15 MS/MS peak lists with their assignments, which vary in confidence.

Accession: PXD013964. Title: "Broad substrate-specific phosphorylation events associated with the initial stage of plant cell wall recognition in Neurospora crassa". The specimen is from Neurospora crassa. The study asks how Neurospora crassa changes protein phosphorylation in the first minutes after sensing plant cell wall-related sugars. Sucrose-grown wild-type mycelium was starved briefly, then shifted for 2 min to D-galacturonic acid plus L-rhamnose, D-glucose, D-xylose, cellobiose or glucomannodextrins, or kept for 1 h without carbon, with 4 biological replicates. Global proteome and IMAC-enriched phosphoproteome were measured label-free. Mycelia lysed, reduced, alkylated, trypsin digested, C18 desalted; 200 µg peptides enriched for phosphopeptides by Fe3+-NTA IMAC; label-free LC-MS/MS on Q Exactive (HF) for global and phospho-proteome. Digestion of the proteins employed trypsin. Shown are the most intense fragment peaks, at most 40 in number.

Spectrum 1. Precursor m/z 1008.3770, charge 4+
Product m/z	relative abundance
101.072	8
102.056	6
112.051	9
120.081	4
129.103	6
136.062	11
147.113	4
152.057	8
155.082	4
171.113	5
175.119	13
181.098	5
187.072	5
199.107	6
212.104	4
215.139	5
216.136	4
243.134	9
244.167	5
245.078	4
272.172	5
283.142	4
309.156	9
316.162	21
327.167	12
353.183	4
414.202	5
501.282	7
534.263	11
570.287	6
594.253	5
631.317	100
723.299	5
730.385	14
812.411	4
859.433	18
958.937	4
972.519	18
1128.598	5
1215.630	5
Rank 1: ELQS(+79.97)GDEMDDDDES(+79.97)DDETDGEPTQSGVIEVPGGASSR as its M+2 isotope
Confidence in the match: 0.25
Competing matches: ELQS(+79.97)GDEMDDDDESDDET(+79.97)DGEPTQSGVIEVPGGASSR as its M+2 isotope (0.15); ELQSGDEMDDDDES(+79.97)DDET(+79.97)DGEPTQSGVIEVPGGASSR as its M+2 isotope (0.15); ELQS(+79.97)GDEMDDDDESDDETDGEPT(+79.97)QSGVIEVPGGASSR as its M+2 isotope (0.10)
The site of the modification is ambiguous.
Peak labels for the leading candidate: 631.317 y7, 316.162 y7(2+), 972.519 y10, 859.433 y9, 730.385 y8, 175.119 y1, 327.167 internal PTQ, 534.263 y6, 309.156 internal PTQ-H2O, 243.134 b2, 101.072 imm. Q, 570.287 internal PTQSGV, 102.056 a1, 199.107 internal PT, 215.139 a2, 1128.598 y12, 181.098 internal PT-H2O, 1215.630 y13, 171.113 internal PT-CO, 414.202 internal PTQS, 187.072 internal GE, 283.142 internal PGGA, 212.104 internal PGG, 353.183 b3-H2O, 155.082 internal PG, 245.078 internal DE

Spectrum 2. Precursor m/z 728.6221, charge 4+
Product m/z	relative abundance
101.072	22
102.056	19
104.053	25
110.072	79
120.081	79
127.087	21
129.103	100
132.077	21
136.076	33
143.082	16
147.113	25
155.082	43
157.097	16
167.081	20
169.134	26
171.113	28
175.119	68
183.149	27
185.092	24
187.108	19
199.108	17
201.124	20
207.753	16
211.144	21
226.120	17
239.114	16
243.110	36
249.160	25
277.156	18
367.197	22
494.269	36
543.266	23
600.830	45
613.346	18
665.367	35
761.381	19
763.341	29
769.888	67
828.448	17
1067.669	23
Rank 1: HTGKHPLLSSAAPSVTSPGPPQPPAS(+79.97)PSK as its M+1 isotope
Confidence in the match: 0.40
Competing matches: HTGKHPLLSSAAPSVTSPGPPQPPASPS(+79.97)K as its M+1 isotope (0.20)
The site of the modification is ambiguous.
Peak labels for the leading candidate: 129.103 y1-H2O, 110.072 imm. H, 600.830 b12(2+), 494.269 y10-H3PO4(2+), 665.367 y7-H3PO4, 763.341 y7, 147.113 y1, 101.072 imm. Q, 239.114 b2, 157.097 y3-H2O(2+)

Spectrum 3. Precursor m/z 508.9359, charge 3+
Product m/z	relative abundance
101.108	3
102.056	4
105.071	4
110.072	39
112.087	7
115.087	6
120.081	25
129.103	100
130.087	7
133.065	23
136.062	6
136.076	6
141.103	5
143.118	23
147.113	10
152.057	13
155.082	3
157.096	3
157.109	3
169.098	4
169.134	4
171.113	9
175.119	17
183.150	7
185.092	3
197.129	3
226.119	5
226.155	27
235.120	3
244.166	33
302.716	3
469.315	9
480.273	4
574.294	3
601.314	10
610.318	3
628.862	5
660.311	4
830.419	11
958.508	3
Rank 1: AVTRAS(+79.97)FDKPKPK
Confidence in the match: 0.65
Competing matches: AVT(+79.97)RASFDKPKPK (0.25)
The site of the modification is ambiguous.
Species: Neurospora crassa
Peak labels for the leading candidate: 129.103 y1-H2O, 244.166 y2, 226.155 y2-H2O, 120.081 imm. F, 143.118 a2, 830.419 b8-H3PO4, 147.113 y1, 171.113 b2, 469.315 y4, 130.087 y1-NH3, 112.087 imm. R-NH3, 628.862 y11-H3PO4(2+), 101.108 imm. K, 958.508 b9-H3PO4

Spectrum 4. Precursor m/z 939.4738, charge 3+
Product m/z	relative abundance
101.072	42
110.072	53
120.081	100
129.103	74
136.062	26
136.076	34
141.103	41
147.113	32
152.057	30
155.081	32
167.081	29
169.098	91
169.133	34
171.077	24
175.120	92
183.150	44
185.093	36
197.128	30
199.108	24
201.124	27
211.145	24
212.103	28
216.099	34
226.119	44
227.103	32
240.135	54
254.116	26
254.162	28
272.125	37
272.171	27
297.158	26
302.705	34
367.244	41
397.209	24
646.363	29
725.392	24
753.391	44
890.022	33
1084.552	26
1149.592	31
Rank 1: no confident match

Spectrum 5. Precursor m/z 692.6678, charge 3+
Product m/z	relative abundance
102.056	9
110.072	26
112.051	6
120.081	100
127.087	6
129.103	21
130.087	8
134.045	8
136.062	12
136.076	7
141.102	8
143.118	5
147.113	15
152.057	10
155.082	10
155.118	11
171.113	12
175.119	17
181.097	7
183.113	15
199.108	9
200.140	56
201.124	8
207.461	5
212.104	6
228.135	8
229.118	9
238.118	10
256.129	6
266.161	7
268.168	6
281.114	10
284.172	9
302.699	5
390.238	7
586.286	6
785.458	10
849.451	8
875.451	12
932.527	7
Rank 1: NLPNSGRES(+79.97)VLLESSQHK as its M+1 isotope
Confidence in the match: 0.25
Competing matches: NLPNS(+79.97)GRESVLLESSQHK as its M+1 isotope (0.15); NLPNSGRESVLLES(+79.97)SQHK as its M+1 isotope (0.10); NLPNSGRESVLLESS(+79.97)QHK as its M+1 isotope (0.05)
The site of the modification is ambiguous.
Peak labels for the leading candidate: 200.140 a2, 110.072 imm. H, 129.103 y1-H2O, 147.113 y1, 875.451 y16-H3PO4(2+), 284.172 y2, 102.056 imm. E, 130.087 y1-NH3, 228.135 b2, 266.161 y2-H2O, 586.286 y5

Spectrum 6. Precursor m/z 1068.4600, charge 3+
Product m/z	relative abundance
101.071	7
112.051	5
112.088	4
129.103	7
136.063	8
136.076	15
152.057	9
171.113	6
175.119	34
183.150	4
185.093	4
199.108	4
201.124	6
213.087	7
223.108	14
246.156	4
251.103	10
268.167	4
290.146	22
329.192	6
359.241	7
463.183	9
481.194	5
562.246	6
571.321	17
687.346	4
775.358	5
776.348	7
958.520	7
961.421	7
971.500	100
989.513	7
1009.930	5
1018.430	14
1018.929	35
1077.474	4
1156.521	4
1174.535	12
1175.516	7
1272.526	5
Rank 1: SYETVASASGSDPLGYQTDPTSSDNSS(+79.97)IER as its M+2 isotope
Confidence in the match: 0.30
Competing matches: SYETVASASGSDPLGYQTDPTSSDNS(+79.97)SIER as its M+2 isotope (0.25)
The site of the modification is ambiguous.
Peak labels for the leading candidate: 175.119 y1, 136.076 imm. Y, 223.108 a2, 1174.535 y11-H3PO4, 251.103 b2, 463.183 b4-H2O, 101.071 imm. Q, 562.246 b5-H2O, 481.194 b4, 1272.526 y11, 1077.474 y10-H3PO4, 112.088 imm. R-NH3, 268.167 internal PLG, 687.346 y6-H3PO4

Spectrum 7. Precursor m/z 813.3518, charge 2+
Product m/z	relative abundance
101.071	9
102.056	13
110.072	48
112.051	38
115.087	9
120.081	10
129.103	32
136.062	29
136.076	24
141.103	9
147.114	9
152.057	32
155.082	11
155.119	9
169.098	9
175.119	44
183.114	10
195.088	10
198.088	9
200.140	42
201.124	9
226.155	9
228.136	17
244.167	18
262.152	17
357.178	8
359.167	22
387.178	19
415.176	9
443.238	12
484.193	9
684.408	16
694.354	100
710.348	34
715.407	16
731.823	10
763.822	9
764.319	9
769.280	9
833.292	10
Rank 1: T(+79.97)ESGAEDATPIEAVR
Confidence in the match: 0.10
Competing matches: TESGAEDAT(+79.97)PIEAVR (0.10); TES(+79.97)GAEDATPIEAVR (0.10)
The site of the modification is ambiguous.
Peak labels for the leading candidate: 175.119 y1, 684.408 y6, 102.056 imm. E

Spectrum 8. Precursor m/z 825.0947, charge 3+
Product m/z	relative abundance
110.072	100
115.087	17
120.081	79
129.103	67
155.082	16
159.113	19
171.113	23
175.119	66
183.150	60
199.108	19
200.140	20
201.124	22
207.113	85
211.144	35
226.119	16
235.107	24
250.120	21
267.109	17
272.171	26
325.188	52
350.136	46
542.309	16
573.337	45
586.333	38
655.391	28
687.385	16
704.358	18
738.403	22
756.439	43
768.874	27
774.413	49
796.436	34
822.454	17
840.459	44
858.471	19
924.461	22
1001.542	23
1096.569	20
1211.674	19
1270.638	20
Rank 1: MLGPLS(+79.97)PTPTSVPLNLSTPISNR as its M+1 isotope
Confidence in the match: 0.35
Competing matches: MLGPLSPT(+79.97)PTSVPLNLSTPISNR as its M+1 isotope (0.25); MLGPLSPTPTS(+79.97)VPLNLSTPISNR as its M+1 isotope (0.20); MLGPLSPTPT(+79.97)SVPLNLSTPISNR as its M+1 isotope (0.05)
The site of the modification is ambiguous.
Species: Neurospora crassa
Peak labels for the leading candidate: 175.119 y1, 774.413 y7, 840.459 y16-NH3(2+), 586.333 y5, 1001.542 y9, 1211.674 y11, 687.385 y6

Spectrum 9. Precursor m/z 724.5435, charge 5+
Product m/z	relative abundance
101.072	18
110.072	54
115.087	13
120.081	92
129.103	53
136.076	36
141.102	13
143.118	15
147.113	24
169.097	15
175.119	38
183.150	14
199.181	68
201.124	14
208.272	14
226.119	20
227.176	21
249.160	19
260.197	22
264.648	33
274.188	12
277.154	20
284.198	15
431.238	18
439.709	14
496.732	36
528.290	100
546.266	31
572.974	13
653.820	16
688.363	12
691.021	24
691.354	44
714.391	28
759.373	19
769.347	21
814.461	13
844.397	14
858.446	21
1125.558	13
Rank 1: DSRPTSPHNVSS(+79.97)PVTYRPMDPQNFLSVPGAAGR as its M+1 isotope
Confidence in the match: 0.30
Competing matches: DSRPTSPHNVSSPVTY(+79.97)RPMDPQNFLSVPGAAGR as its M+1 isotope (0.15); DSRPTSPHNVS(+79.97)SPVTYRPMDPQNFLSVPGAAGR as its M+1 isotope (0.10)
The site of the modification is ambiguous.
Peak labels for the leading candidate: 528.290 y6, 120.081 imm. F, 110.072 imm. H, 175.119 y1, 496.732 b9(2+), 136.076 imm. Y, 264.648 y6(2+), 546.266 b10(2+), 714.391 y8, 226.119 internal PQ, 101.072 imm. Q, 431.238 y5, 439.709 b8(2+), 201.124 internal VT

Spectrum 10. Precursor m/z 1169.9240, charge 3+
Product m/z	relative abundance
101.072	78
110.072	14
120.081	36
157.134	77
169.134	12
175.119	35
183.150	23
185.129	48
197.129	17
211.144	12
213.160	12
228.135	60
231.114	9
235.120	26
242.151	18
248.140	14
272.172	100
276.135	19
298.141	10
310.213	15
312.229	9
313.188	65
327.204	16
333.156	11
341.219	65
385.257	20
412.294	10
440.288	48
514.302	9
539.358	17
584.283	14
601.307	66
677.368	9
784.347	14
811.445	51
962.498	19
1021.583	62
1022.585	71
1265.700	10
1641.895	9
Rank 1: VQLVVPEATEANAPVLLVY(+79.97)EGPSSPTSYEIPR as its M+2 isotope
Confidence in the match: 0.50
Competing matches: VQLVVPEATEANAPVLLVYEGPSS(+79.97)PTSYEIPR as its M+2 isotope (0.30); VQLVVPEATEANAPVLLVYEGPS(+79.97)SPTSYEIPR as its M+2 isotope (0.10)
The site of the modification is ambiguous.
Species: Neurospora crassa
Peak labels for the leading candidate: 272.172 y2, 101.072 imm. Q, 341.219 b3, 228.135 b2, 440.288 b4, 175.119 y1, 385.257 y3, 962.498 y8, 539.358 b5, 310.213 internal PVL, 412.294 a4, 298.141 internal PEA, 312.229 internal LVV, 514.302 y4, 677.368 y5

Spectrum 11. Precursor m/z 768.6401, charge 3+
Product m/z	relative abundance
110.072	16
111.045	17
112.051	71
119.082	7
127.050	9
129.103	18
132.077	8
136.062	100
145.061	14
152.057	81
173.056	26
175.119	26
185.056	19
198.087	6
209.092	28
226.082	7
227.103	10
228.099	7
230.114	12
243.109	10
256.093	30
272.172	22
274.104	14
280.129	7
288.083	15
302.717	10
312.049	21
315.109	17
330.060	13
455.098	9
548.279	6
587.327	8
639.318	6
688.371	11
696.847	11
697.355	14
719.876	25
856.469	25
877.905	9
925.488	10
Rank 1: DGDGDSSAYM(+15.99)QHS(+79.97)PATLNNAR as its M+1 isotope
Confidence in the match: 0.85
Competing matches: -
Monoisotopic mass: 2301.8958 Da | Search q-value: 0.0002 | Species: Neurospora crassa
Peak labels: 175.119 y1, 173.056 b2, 856.469 y8, 110.072 imm. H, 288.083 b3, 145.061 a2, 688.371 y6, 925.488 y9-H3PO4, 587.327 y5

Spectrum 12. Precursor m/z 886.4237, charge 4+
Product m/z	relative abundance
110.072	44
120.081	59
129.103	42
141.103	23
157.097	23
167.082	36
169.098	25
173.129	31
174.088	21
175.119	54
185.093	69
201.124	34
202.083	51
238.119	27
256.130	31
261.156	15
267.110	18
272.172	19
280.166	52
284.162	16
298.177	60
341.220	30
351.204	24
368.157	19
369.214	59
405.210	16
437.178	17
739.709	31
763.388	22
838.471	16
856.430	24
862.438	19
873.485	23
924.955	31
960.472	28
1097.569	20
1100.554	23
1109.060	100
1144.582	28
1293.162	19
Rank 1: NSSS(+79.97)QTSIAPSIAPSIAHSTTTSHSHNQLLTER as its M+2 isotope
Confidence in the match: 0.25
Competing matches: NSS(+79.97)SQTSIAPSIAPSIAHSTTTSHSHNQLLTER as its M+2 isotope (0.25); NSSSQTS(+79.97)IAPSIAPSIAHSTTTSHSHNQLLTER as its M+2 isotope (0.25); NSSSQT(+79.97)SIAPSIAPSIAHSTTTSHSHNQLLTER as its M+2 isotope (0.15)
The site of the modification is ambiguous.
Species: Neurospora crassa
Peak labels for the leading candidate: 1109.060 y20(2+), 185.093 internal PS, 298.177 internal PSI, 369.214 internal SIAP, 175.119 y1, 280.166 internal PSI-H2O, 202.083 b2, 110.072 imm. H, 167.082 internal PS-H2O, 201.124 internal SI, 173.129 internal SI-CO, 739.709 y20(3+), 924.955 y16(2+), 256.130 internal APS, 1144.582 y21(2+), 960.472 y17(2+), 238.119 internal APS-H2O, 169.098 internal AP, 856.430 y15(2+), 1100.554 y20-NH3(2+), 141.103 internal AP-CO, 157.097 internal PS-CO, 873.485 y7, 763.388 y21(3+), 174.088 a2, 1097.569 y9, 1293.162 y24(2+), 862.438 y24(3+), 405.210 y3

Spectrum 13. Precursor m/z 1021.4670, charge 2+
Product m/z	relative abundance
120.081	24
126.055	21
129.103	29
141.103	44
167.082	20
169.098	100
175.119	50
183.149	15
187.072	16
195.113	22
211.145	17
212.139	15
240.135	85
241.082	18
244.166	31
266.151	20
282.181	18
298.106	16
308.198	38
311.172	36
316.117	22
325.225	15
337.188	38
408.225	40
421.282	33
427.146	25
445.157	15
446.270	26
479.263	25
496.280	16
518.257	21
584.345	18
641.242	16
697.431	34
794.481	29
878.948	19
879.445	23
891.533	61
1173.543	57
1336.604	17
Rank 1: no peptide assigned

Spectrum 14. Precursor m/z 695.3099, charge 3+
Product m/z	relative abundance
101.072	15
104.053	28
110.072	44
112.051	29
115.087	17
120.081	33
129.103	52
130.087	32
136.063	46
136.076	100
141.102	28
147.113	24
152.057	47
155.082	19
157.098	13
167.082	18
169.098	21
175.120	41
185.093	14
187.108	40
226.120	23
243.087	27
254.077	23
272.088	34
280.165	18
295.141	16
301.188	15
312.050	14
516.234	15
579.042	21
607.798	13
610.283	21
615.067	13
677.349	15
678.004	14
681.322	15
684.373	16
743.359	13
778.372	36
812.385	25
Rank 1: DSSIPWS(+79.97)PIQNPASSSSSR as its M+1 isotope
Confidence in the match: 0.70
Competing matches: DSS(+79.97)IPWSPIQNPASSSSSR as its M+1 isotope (0.05)
The site of the modification is ambiguous.
Peak labels for the leading candidate: 175.120 y1, 778.372 y8, 272.088 b3-H2O, 610.283 y6, 681.322 y7, 101.072 imm. Q, 743.359 y14-H3PO4(2+)

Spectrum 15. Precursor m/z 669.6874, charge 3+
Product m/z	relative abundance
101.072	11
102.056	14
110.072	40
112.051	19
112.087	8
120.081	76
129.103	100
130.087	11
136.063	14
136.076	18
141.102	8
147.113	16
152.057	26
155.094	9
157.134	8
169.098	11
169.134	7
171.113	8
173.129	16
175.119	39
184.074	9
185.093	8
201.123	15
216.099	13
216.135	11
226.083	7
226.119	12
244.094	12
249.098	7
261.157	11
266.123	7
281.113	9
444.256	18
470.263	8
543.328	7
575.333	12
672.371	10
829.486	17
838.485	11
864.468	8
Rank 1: SISRPQVNS(+79.97)KPSLTAVNK as its M+1 isotope
Confidence in the match: 0.70
Competing matches: SIS(+79.97)RPQVNSKPSLTAVNK as its M+1 isotope (0.15)
The site of the modification is ambiguous.
Peak labels for the leading candidate: 129.103 y1-H2O, 444.256 b4, 829.486 y8, 147.113 y1, 173.129 a2, 201.123 b2, 101.072 imm. Q, 261.157 y2, 130.087 y1-NH3, 216.135 y4(2+), 112.087 imm. R-NH3, 864.468 b8-H2O